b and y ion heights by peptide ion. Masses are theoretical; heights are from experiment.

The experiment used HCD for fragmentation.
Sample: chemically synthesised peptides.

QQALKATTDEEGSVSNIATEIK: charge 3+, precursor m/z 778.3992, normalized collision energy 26
	[147.113,109] <y1>
	[257.124,52] <b2>
	[260.197,95] <y2>
	[328.162,29] <b3>
	[389.239,58] <y3>
	[441.246,40] <b4>
	[487.779,36] <y9++>
	[490.287,163] <y4>
	[543.775,40] <b10++>
	[561.324,330] <y5>
	[608.296,75] <b11++>
	[636.807,43] <b12++>
	[674.408,85] <y6>
	[680.323,71] <b13++>
	[729.857,26] <b14++>
	[773.373,61] <b15++>
	[788.451,212] <y7>
	[830.395,25] <b16++>
	[875.483,999] <y8>
	[886.937,52] <b17++>
	[946.976,37] <y18++>
	[957.500,31] <b9>
	[974.552,240] <y9>
	[1003.518,57] <y19++>
	[1039.037,156] <y20++>
	[1061.584,171] <y10>
	[1086.543,24] <b10>
	[1118.605,422] <y11>
	[1215.585,30] <b11>
	[1247.648,103] <y12>
	[1272.607,32] <b12>
	[1359.639,27] <b13>
	[1458.707,26] <b14>

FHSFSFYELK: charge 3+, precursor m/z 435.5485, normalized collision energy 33
	[147.113,611] <y1>
	[260.197,866] <y2>
	[276.655,86] <y4++>
	[285.135,993] <b2>
	[303.637,53] <b5++>
	[350.189,18] <y5++>
	[372.167,382] <b3>
	[389.239,283] <y3>
	[519.235,84] <b4>
	[552.303,999] <y4>
	[579.285,16] <y9++>
	[606.267,260] <b5>
	[699.371,197] <y5>
	[753.336,76] <b6>
	[786.403,24] <y6>

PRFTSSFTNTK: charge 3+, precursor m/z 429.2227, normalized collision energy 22
	[147.113,97] <y1>
	[201.118,34] <b3++>
	[232.129,62] <y4++>
	[248.160,86] <y2>
	[251.642,170] <b4++>
	[254.161,66] <b2>
	[295.158,291] <b5++>
	[305.663,474] <y5++>
	[338.674,254] <b6++>
	[349.179,208] <y6++>
	[362.203,170] <y3>
	[392.695,42] <y7++>
	[412.208,86] <b7++>
	[463.251,999] <y4>
	[502.277,223] <b4>
	[589.309,438] <b5>
	[594.804,54] <y10++>
	[610.320,754] <y5>
	[676.341,435] <b6>
	[697.352,442] <y6>
	[784.384,130] <y7>

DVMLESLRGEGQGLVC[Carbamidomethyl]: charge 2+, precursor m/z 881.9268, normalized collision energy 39
	[179.048,999] <y1>
	[215.103,447] <b2>
	[278.117,368] <y2>
	[346.143,291] <b3>
	[391.201,8] <y3>
	[459.227,66] <b4>
	[588.270,25] <b5>
	[675.302,15] <b6>
	[686.830,8] <b13++>
	[944.487,75] <b8>
	[975.468,47] <y9>
	[1001.508,11] <b9>
	[1088.552,29] <y10>
	[1130.551,93] <b10>
	[1175.584,93] <y11>
	[1187.573,33] <b11>
	[1304.626,71] <y12>
	[1315.631,40] <b12>
	[1372.653,205] <b13>
	[1417.710,39] <y13>
	[1485.737,59] <b14>
	[1548.751,18] <y14>
	[1584.805,10] <b15>

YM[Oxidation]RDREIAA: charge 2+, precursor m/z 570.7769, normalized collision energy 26
	[161.092,466] <y2>
	[369.671,308] <b5++>
	[403.219,100] <y4>
	[415.728,120] <y7++>
	[434.193,397] <b6++>
	[467.207,134] <b3>
	[490.735,304] <b7++>
	[526.253,614] <b8++>
	[559.320,999] <y5>
	[582.234,692] <b4>
	[674.347,260] <y6>

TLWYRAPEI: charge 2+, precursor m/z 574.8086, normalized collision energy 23
	[132.102,125] <y1>
	[215.139,420] <b2>
	[358.197,85] <y3>
	[401.218,95] <b3>
	[467.743,493] <y7++>
	[585.336,94] <y5>
	[748.399,344] <y6>
	[791.420,116] <b6>
	[934.478,999] <y7>
	[1017.515,125] <b8>

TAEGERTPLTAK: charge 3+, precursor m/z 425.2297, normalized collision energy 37
	[147.113,999] <y1>
	[173.092,850] <b2>
	[218.150,553] <y2>
	[319.198,342] <y3>
	[486.777,187] <y9++>
	[529.334,80] <y5>
	[551.299,333] <y10++>
	[586.817,223] <y11++>
	[644.300,186] <b6>
	[786.483,58] <y7>
	[955.484,247] <b9>
	[972.547,126] <y9>

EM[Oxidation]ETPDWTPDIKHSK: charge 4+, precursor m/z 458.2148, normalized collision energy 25
	[147.113,55] <y1>
	[234.145,23] <y2>
	[275.492,26] <y7+++>
	[277.085,41] <b2>
	[306.695,191] <y5++>
	[309.175,15] <y8+++>
	[364.208,17] <y6++>
	[371.201,109] <y9+++>
	[371.204,109] <y3>
	[406.128,37] <b3>
	[412.735,999] <y7++>
	[441.895,158] <y11+++>
	[463.259,418] <y8++>
	[475.577,8] <y12+++>
	[499.299,33] <y4>
	[507.176,239] <b4>
	[556.298,293] <y9++>
	[567.603,6] <y14+++>
	[612.383,54] <y5>
	[613.812,132] <y10++>
	[662.338,92] <y11++>
	[719.255,49] <b6>
	[727.410,31] <y6>
	[824.462,150] <y7>
	[905.335,14] <b7>
	[925.510,15] <y8>

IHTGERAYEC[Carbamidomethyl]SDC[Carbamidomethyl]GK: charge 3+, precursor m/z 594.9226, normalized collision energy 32
	[147.113,84] <y1>
	[204.134,120] <y2>
	[251.150,494] <b2>
	[347.685,3] <b6++>
	[352.198,41] <b3>
	[364.165,314] <y3>
	[479.192,35] <y4>
	[509.684,4] <y8++>
	[529.257,12] <b9++>
	[566.224,42] <y5>
	[609.272,11] <b10++>
	[623.253,30] <y10++>
	[652.788,4] <b11++>
	[687.774,14] <y11++>
	[710.302,22] <b12++>
	[716.285,216] <y12++>
	[726.255,58] <y6>
	[766.809,999] <y13++>
	[818.828,9] <b14++>
	[835.338,83] <y14++>
	[855.297,25] <y7>
	[1018.360,18] <y8>
	[1057.506,4] <b9>
	[1089.398,15] <y9>

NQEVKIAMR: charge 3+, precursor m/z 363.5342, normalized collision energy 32
	[175.119,369] <y1>
	[189.102,22] <y3++>
	[243.109,48] <b2>
	[245.644,15] <y4++>
	[306.159,363] <y2>
	[309.691,133] <y5++>
	[359.226,57] <y6++>
	[372.151,43] <b3>
	[377.197,999] <y3>
	[392.222,4] <b7++>
	[423.747,8] <y7++>
	[471.220,5] <b4>
	[490.281,645] <y4>
	[618.376,161] <y5>
	[717.444,39] <y6>
	[846.487,7] <y7>

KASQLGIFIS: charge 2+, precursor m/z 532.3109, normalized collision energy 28
	[106.050,83] <y1>
	[200.139,5] <b2>
	[219.134,185] <y2>
	[287.171,6] <b3>
	[293.171,10] <b6++>
	[349.713,82] <b7++>
	[366.202,42] <y3>
	[415.230,13] <b4>
	[423.248,112] <b8++>
	[479.286,4] <y4>
	[479.790,21] <b9++>
	[528.314,42] <b5>
	[536.308,4] <y5>
	[585.336,71] <b6>
	[649.392,7] <y6>
	[698.420,521] <b7>
	[845.488,999] <b8>
	[958.572,100] <b9>

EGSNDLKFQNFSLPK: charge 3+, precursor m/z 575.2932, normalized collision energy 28
	[147.113,80] <y1>
	[179.128,3] <y3++>
	[187.071,68] <b2>
	[222.644,4] <y4++>
	[244.166,999] <y2>
	[274.103,17] <b3>
	[296.179,58] <y5++>
	[353.200,26] <y6++>
	[357.250,130] <y3>
	[388.146,6] <b4>
	[417.229,34] <y7++>
	[444.282,412] <y4>
	[490.764,86] <y8++>
	[503.173,15] <b5>
	[510.243,4] <b9++>
	[554.811,554] <y9++>
	[567.265,5] <b10++>
	[591.350,310] <y5>
	[611.353,549] <y10++>
	[616.257,5] <b6>
	[668.867,504] <y11++>
	[705.393,469] <y6>
	[725.888,195] <y12++>
	[740.857,4] <b13++>
	[744.352,12] <b7>
	[769.404,186] <y13++>
	[797.915,160] <y14++>
	[833.452,136] <y7>
	[891.421,18] <b8>
	[980.520,195] <y8>
	[1019.479,4] <b9>
	[1108.615,22] <y9>

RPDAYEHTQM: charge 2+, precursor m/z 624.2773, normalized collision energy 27
	[254.161,165] <b2>
	[278.117,238] <y2>
	[369.188,282] <b3>
	[379.165,255] <y3>
	[435.199,545] <b7++>
	[440.225,52] <b4>
	[485.723,731] <b8++>
	[516.224,158] <y4>
	[549.752,999] <b9++>
	[603.289,122] <b5>
	[732.331,571] <b6>
	[869.390,739] <b7>
	[879.367,102] <y7>
	[970.438,469] <b8>
	[994.393,57] <y8>
	[1091.446,59] <y9>